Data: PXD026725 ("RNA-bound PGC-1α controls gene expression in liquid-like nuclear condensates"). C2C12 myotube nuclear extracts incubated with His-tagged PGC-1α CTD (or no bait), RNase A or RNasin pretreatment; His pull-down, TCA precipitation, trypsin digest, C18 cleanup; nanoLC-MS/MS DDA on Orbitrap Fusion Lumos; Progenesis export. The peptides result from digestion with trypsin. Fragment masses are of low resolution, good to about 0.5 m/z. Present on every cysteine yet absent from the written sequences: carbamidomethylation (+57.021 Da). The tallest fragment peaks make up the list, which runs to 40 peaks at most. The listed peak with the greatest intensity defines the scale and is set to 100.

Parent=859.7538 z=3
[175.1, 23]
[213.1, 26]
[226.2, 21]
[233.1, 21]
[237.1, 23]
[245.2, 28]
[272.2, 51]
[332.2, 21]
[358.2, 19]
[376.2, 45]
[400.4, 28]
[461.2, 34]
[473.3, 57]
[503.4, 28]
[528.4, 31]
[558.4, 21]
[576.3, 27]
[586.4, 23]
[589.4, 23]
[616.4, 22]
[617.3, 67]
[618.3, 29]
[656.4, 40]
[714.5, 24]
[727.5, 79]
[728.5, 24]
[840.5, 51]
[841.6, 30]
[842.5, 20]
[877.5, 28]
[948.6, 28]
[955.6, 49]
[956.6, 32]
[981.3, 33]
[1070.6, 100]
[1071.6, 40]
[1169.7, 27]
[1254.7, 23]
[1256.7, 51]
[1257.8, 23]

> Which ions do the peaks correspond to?
y9 (1070.6), y6 (727.5), b5 (617.3), y11 (1256.7), y7 (840.5), y2 (272.2), y8 (955.6), y9 13C (1071.6), y5 (656.4), y17(2+) (981.3), y8 13C (956.6), y4 (528.4), y7 13C (841.6), b5 13C (618.3), b8 (948.6), b7 (877.5), y3 (400.4), y10 (1169.7), b6 (714.5), y6 13C (728.5), y1 (175.1), y11 13C (1257.8), a5 (589.4), b2 (226.2)

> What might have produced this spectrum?
KPDYLPYAEDESVDDLAQQKPR (99%)

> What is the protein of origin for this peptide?
U4/U6.U5 tri-snRNP-associated protein 1 (Sart1, Q9Z315), residues 310 to 331.

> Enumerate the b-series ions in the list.
b2, b5, b6, b7 and b8.

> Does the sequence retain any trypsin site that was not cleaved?
Missed sites: 0.